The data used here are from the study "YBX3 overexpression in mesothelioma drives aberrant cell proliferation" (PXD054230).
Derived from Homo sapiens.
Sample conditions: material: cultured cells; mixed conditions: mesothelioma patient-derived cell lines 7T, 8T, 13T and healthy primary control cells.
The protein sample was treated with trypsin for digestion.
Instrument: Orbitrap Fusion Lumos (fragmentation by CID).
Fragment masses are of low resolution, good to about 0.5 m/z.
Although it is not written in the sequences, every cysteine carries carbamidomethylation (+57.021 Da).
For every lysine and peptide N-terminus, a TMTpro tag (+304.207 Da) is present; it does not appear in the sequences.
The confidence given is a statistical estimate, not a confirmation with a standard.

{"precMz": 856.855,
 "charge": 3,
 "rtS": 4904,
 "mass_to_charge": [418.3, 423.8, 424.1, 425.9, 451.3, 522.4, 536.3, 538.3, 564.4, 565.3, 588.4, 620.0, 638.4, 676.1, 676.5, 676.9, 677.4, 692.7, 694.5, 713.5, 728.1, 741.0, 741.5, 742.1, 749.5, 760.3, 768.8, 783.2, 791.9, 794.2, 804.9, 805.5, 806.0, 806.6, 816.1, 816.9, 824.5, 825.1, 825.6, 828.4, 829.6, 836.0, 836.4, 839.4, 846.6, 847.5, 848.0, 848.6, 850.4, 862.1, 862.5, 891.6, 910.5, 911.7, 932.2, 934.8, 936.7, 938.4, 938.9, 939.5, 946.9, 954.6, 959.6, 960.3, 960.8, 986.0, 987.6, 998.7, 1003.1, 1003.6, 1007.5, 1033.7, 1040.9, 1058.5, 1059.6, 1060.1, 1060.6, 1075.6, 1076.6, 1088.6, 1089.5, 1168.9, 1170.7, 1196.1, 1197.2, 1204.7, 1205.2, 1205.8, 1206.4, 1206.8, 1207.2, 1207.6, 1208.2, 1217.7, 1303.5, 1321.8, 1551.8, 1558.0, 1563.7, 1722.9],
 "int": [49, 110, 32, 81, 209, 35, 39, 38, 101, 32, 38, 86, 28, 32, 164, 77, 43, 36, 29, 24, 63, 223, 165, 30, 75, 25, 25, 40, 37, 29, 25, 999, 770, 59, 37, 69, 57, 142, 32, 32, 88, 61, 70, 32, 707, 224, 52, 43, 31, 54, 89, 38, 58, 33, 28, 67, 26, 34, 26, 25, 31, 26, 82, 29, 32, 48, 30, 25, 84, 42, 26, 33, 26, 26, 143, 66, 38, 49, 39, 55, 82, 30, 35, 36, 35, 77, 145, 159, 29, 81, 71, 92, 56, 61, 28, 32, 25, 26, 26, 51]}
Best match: LKPQYLEELPGQLK
Confidence: confident
Modified residues: only the fixed ones
Chemical formula: C101[13C]21H201N21[15N]6O31
Calculated monoisotopic mass: 2567.5508 Da
Backbone bonds with an ion: 11 of 13
From protein: Glutathione S-transferase Mu 3 (GSTM3, P21266)
Location: 127-140
Measured neutral mass: 2567.543 Da
Order taken from the database: P3-Q4, G11-Q12
Peak annotations: y_1 (451.3), y_2 (564.4), y_4 (749.5), y_5 (846.6), y_5²⁺ (423.8), y_6 (959.6), y_7 (1088.6), y_8 (1217.7), b_1 (418.3), b_2²⁺ (425.9), b_4 (1075.6), b_5²⁺ (620.0), b_6²⁺ (676.5), b_7²⁺ (741.0), b_8²⁺ (805.5), b_9 (1722.9), b_9²⁺ (862.1), b_12²⁺ (1003.1), b_13²⁺ (1059.6), y_5-NH3 (829.6), y_2+i (565.3), y_5+i (847.5), b_4+i (1076.6)